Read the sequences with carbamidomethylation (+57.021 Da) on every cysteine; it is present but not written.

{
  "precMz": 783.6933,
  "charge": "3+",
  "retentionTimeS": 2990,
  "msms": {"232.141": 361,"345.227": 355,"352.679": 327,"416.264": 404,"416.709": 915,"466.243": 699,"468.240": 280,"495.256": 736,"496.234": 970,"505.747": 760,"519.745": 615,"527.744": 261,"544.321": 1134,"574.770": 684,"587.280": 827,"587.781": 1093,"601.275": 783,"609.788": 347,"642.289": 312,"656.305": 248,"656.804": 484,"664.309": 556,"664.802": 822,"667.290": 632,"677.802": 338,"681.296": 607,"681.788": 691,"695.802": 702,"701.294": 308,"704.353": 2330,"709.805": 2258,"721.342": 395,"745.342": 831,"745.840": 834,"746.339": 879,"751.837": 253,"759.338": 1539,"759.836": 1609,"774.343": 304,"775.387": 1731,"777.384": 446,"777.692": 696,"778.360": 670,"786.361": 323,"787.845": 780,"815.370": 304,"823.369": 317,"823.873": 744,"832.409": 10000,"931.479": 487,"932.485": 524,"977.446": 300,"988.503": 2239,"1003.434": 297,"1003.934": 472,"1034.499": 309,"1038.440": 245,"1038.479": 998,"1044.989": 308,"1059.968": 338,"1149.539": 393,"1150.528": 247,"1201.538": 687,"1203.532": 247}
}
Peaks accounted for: y2 at 232.141, y3 at 345.227, y4 at 416.264, y5 at 544.321, y6 at 704.353, y6^2 at 352.679, y7 at 775.387, y8 at 832.409, y8^2 at 416.709, y9 at 931.479, y9^2 at 466.243, y10 at 988.503, y11^2 at 574.770, y12^2 at 656.305, y14^2 at 786.361, b5 at 496.234, b7 at 721.342, b8 at 778.360, b10 at 1038.479, b10^2 at 519.745, b11 at 1201.538, b11^2 at 601.275, b12^2 at 681.296, b13^2 at 709.805, b14^2 at 759.338, b15^2 at 787.845, b16^2 at 823.369, b13-NH3^2 at 701.294, a5 at 468.240, p-H2O^3 at 777.692, b14^2+i at 759.836, y9+i at 932.485
Candidates:
  GGFPHPQGPYYCGVGACQALGR (prob. 99%)
Modified residues: only the fixed ones
Calculated mass: 2348.0579 Da
Intensity explained: 69%
Bonds covered: 14 of 21
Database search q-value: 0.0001
Measured neutral mass: 2348.058 Da
Order not fixed by the main ion series: G1-H5, P6-Q7, P9-Y10, G21-R22

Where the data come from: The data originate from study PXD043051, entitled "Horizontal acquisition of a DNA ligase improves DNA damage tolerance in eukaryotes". Derived from Adineta vaga. Digestion protease: trypsin. Acquired on timsTOF Pro.